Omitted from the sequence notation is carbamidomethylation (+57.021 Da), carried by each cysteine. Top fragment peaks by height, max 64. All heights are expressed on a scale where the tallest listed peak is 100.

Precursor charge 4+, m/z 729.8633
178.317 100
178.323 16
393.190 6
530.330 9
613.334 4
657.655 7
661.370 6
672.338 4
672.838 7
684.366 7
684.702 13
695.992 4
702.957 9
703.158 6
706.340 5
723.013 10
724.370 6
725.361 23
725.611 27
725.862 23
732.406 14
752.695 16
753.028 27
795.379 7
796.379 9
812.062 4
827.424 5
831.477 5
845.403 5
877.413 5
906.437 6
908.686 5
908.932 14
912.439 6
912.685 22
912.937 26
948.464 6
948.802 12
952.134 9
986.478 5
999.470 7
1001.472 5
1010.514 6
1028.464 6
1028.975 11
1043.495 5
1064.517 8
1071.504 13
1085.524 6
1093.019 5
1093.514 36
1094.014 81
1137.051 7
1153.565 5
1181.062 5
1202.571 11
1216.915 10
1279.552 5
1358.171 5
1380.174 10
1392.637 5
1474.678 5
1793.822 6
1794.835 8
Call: GYVYIHPYDDPHTIAGQGTVAMEILR (0.90)
Molecular formula: C132H198N34O39S; Precursor error: -1.2 ppm; Share of listed intensity explained: 33%; Cleavages seen: 11 of 25; Residues whose order the peaks leave open: Y2-I5, H6-Y8, D9-H12, T13-G16, Q17-G18, E23-L25
Marked peaks:
753.028 b21+++ isotope
725.611 precursor-NH3++++
725.862 precursor-NH3++++ isotope
725.361 precursor-H2O++++
752.695 b21+++
908.932 c16++
732.406 y6+
948.802 z25+++ isotope
1202.571 c22++
1380.174 c25++
796.379 b22+++
530.330 y4+
1137.051 c21++
948.464 z25+++
1010.514 c8+
661.370 y5+
1093.019 b20++
1001.472 c18++
831.477 y7+
1043.495 b19++
1474.678 c12+
613.334 c5+
695.992 b19+++

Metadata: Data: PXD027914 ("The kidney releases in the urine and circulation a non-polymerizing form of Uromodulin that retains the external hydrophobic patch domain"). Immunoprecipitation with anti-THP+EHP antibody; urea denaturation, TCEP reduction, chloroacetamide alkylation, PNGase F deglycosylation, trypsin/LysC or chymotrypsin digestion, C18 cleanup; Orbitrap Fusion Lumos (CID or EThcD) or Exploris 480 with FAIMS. Recorded for this sample: organism: Homo sapiens; method: Orbitrap Fusion Lumos, trypsin digest, EThcD. The peptides come from proteins digested with trypsin. Peptides were fragmented with EThcD.